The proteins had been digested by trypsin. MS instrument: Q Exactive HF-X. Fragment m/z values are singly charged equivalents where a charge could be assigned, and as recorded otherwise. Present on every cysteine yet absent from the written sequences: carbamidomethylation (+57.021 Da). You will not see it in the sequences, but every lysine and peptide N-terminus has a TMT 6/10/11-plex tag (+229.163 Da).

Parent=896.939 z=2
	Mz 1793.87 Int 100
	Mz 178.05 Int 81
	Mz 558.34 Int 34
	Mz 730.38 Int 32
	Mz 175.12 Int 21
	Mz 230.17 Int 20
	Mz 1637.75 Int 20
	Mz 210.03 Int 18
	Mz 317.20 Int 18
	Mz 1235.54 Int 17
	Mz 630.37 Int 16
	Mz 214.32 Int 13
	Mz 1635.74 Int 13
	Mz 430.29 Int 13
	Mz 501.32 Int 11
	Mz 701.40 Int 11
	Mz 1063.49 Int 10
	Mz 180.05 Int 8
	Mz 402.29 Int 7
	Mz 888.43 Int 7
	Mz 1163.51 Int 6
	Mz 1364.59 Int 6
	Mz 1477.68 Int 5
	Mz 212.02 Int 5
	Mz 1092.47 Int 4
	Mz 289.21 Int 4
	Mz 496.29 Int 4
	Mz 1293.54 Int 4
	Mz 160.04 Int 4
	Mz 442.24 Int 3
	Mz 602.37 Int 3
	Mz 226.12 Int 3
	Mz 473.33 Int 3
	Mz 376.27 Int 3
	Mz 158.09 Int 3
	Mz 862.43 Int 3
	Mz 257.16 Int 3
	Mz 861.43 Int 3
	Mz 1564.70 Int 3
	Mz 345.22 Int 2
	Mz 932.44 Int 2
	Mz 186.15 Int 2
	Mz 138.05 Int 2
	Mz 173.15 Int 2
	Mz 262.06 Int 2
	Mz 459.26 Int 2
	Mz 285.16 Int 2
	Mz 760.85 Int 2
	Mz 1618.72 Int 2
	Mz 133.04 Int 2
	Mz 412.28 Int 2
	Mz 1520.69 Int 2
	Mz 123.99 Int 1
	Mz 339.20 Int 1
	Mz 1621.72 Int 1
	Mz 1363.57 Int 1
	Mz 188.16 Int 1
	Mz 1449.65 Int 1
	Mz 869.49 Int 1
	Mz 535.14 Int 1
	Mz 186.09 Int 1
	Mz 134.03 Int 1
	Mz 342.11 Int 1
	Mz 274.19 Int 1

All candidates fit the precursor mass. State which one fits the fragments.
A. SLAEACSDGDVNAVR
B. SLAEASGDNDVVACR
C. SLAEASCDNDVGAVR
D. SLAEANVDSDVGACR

SLAEACSDGDVNAVR, choice A. b and y ions that find a matching peak: 17 for A, 9 for B, 13 for C and 9 for D.

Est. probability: 0.99
Explained peaks: C(cam) immonium = 133.04, y1-NH3 = 158.09, y1 = 175.12, internal NA = 186.09, cleaved tag = 230.17, y2-NH3 = 257.16, y2 = 274.19, internal VNA = 285.16, a1 = 289.21, b1 = 317.20, y3 = 345.22, a2 = 402.29, b2-H2O = 412.28, b2 = 430.29, y4-NH3 = 442.24, y4 = 459.26, a3 = 473.33, b3 = 501.32, y5 = 558.34, a4 = 602.37, b4 = 630.37, b5 = 701.40, y7 = 730.38, b6 = 861.43, b6 isotope = 862.43, precursor-NH3++ = 888.43, y9 = 932.44, b8 = 1063.49, y10 = 1092.47, y11 = 1163.51, b10 = 1235.54